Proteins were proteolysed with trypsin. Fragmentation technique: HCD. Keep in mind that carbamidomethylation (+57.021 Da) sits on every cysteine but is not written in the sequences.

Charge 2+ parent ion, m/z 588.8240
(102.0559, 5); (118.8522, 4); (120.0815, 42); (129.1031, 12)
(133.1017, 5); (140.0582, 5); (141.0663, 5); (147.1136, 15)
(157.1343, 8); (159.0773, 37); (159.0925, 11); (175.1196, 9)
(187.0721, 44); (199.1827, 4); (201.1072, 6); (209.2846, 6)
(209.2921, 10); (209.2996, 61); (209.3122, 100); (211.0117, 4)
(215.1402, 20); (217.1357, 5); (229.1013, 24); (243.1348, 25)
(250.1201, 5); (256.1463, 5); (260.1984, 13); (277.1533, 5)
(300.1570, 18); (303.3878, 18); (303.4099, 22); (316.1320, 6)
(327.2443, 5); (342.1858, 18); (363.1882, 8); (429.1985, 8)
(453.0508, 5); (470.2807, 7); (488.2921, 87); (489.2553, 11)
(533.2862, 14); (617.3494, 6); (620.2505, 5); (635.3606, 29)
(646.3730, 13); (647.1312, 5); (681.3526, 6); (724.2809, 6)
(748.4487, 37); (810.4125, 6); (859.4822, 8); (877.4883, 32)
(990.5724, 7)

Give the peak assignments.
  102.06 imm. E
  120.08 imm. F
  129.10 y1-18
  147.11 y1
  159.08 a2
  187.07 b2
  201.11 PM-28 internal
  215.14 LE-28 internal
  229.10 PM internal
  243.13 LE internal
  260.20 y2
  300.16 b3
  342.19 PML internal
  429.20 b4
  470.28 y4-18
  488.29 y4
  489.26 LFPM internal
  635.36 y5
  748.45 y6
  859.48 y7-18
  877.49 y7
  990.57 y8

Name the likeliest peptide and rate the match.
  DALELFPMLK | 99%